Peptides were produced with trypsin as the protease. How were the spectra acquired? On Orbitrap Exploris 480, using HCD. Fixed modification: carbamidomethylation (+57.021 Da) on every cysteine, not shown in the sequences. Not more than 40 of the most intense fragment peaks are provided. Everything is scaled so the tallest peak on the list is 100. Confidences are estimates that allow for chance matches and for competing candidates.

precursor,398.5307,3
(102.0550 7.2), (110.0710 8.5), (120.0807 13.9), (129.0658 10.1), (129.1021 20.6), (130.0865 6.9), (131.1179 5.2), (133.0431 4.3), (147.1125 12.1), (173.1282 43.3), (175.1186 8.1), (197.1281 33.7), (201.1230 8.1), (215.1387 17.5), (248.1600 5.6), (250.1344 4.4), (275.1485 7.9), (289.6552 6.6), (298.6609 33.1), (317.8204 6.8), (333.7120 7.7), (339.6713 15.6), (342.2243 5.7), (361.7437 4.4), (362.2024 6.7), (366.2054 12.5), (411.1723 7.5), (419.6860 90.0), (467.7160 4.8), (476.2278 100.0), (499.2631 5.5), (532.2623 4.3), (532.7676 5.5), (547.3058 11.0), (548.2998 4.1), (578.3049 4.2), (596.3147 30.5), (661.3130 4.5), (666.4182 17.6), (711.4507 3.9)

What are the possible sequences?
EILCESMRR
Confidence: 0.99

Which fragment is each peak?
{"y1": 175.1186, "y4(2+)": 275.1485, "y5(2+)": 339.6713, "y6(2+)": 419.6860, "y7(2+)": 476.2278, "y7(3+)": 317.8204, "y8(2+)": 532.7676, "y4-17": 532.2623, "y5-17": 661.3130, "y6-17(2+)": 411.1723, "y7-17(2+)": 467.7160, "a1": 102.0550, "a2": 215.1387, "imm C(cam)": 133.0431}